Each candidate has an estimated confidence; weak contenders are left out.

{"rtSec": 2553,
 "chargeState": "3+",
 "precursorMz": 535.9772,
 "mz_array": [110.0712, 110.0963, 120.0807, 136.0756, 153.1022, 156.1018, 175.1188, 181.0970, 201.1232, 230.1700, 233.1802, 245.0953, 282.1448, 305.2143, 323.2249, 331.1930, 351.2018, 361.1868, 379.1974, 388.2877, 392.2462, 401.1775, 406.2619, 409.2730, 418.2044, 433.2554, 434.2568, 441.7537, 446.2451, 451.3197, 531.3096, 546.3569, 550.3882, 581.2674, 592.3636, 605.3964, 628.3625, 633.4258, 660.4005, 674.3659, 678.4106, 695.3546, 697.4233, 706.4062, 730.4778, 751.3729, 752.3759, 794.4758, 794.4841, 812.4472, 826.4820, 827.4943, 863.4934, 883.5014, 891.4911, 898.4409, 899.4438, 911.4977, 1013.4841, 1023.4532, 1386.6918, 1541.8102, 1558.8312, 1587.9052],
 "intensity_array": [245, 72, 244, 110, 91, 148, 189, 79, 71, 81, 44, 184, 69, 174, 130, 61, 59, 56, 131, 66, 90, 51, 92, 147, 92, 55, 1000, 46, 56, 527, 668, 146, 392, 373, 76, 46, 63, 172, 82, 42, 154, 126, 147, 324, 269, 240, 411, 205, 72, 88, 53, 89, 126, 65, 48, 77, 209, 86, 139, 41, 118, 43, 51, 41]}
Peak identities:
451.3197: y1
550.3882: y2
697.4233: y3
794.4758: y4
434.2568: b1
531.3096: b2
628.3625: b3
812.4472: b5
633.4258: y3-CH4SO
730.4778: y4-CH4SO
863.4934: y5-H2O
891.4911: b6-H2O
406.2619: a1
282.1448: internal PPS
379.1974: internal PPPS
305.2143: tag ion
Sequences that fit:
1. (+304.21)-EPPPSPM(+15.99)VK(+304.21) | 99%
Mods: a TMTpro tag on the N-terminus, oxidation on M7 and a TMTpro tag on K9
Calculated monoisotopic mass: 1604.9093 Da
Precursor error: +0.3 ppm
Bond coverage: 7 of 8
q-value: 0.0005
Measured neutral mass: 1604.910 Da
Residues whose order the peaks leave open: P4-S5

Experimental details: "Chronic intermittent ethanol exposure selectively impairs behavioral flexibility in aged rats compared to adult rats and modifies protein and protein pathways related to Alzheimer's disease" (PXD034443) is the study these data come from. Sample species: Rattus norvegicus. Recorded for this sample: material: hippocampus; time: aged (70 weeks old at start); tmt mix: ethanol gavage and water gavage rats; fraction: 23. Digestion enzyme: trypsin. The experiment used Q Exactive HF as its mass spectrometer.